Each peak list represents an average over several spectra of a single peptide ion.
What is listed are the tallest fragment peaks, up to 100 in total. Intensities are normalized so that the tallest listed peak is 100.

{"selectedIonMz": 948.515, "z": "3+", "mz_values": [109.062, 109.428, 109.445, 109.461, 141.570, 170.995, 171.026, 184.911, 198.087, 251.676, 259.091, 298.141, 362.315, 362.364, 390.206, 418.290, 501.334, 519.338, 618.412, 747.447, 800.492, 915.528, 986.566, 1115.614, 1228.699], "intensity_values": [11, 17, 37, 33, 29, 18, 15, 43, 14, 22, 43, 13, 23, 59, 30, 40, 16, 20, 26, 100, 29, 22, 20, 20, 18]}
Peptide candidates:
1. [+304.2054]-LTVEPAEGGEQSILEADVVLVSAGR	90%
PTMs: an iTRAQ 8-plex tag on the N-terminus | Matched intensity: 49% | Protein match: Dihydrolipoyl dehydrogenase 1, mitochondrial (LPD1, Q9M5K3) | Protein positions: 290-314 | Order not shown by the fragments: P5-A6, E7-I13, A16-D17, V18-V21, S22-R25
Fragment ions: 747.447 (b4+), 418.290 (b1+), 390.206 (y4+), 800.492 (y8+), 618.412 (b3+), 915.528 (b6+), 519.338 (b2+), 1115.614 (y11+), 986.566 (y10+), 1228.699 (y12+), 501.334 (b2-H2O+), 298.141 (internal EPA)

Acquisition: The sample originates from Arabidopsis thaliana. Fragmentation was carried out by HCD.